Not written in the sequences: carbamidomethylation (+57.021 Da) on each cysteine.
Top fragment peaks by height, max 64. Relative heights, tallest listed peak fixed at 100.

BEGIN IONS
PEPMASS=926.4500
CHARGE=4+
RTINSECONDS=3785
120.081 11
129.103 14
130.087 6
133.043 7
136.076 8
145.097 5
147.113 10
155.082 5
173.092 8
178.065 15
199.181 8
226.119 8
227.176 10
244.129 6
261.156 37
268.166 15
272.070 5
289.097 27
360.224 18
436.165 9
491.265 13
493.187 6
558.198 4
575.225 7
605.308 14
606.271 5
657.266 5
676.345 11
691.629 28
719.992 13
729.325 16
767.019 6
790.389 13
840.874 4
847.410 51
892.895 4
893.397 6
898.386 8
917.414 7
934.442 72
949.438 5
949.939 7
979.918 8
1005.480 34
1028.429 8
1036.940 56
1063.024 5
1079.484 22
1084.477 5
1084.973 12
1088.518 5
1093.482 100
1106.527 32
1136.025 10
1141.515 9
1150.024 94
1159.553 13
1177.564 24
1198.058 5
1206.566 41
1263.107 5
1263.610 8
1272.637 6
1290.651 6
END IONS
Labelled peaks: [(1093.482, "b(19) 2+"), (1150.024, "b(20) 2+"), (934.442, "y(9)"), (1036.940, "b(18) 2+"), (847.410, "y(8)"), (1206.566, "b(21) 2+"), (261.156, "y(2)"), (1005.480, "y(10)"), (1106.527, "y(11)"), (691.629, "b(18) 3+"), (289.097, "b(2)"), (1177.564, "y(12)"), (360.224, "y(3)"), (729.325, "b(19) 3+"), (605.308, "y(5)"), (129.103, "y(1)-H2O"), (790.389, "y(7)"), (491.265, "y(4)"), (1159.553, "y(12)-H2O"), (1084.973, "b(19)-NH3 2+"), (120.081, "imm(F)"), (676.345, "y(6)"), (227.176, "int(LL)"), (147.113, "y(1)"), (436.165, "b(3)"), (1141.515, "b(20)-NH3 2+"), (979.918, "b(16) 2+"), (136.076, "imm(Y)"), (1263.610, "b(22) 2+ 13C"), (173.092, "int(AT)"), (199.181, "int(LL-CO)"), (1028.429, "b(18)-NH3 2+"), (898.386, "b(15) 2+"), (133.043, "a(1)"), (917.414, "y(9)-NH3"), (244.129, "y(2)-NH3"), (767.019, "b(20) 3+"), (1290.651, "y(13)"), (1272.637, "y(13)-H2O"), (493.187, "b(4)"), (130.087, "y(1)-NH3"), (155.082, "int(AT-H2O)"), (1198.058, "b(21)-NH3 2+"), (145.097, "int(AT-CO)"), (1084.477, "b(19)-H2O 2+"), (606.271, "b(5)"), (1088.518, "y(11)-H2O"), (1263.107, "b(22) 2+"), (272.070, "b(2)-NH3"), (840.874, "b(14) 2+")]
Candidates:
#1 CQFGLAQECLHHAQDYGGLLLLATASGNANMVNK picked at isotope +1, probability 90%
Mods: only the fixed ones
Molecular formula: C158H249N47O50S3
Bonds covered: 23 of 33
Stretches of unproven order: C1-Q2, A6-Q14

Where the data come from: The sample is from Homo sapiens. Sample conditions: strain: HEK293; material: cells; fraction: 03. The proteins had been digested by trypsin. The technique used to fragment the peptides was HCD.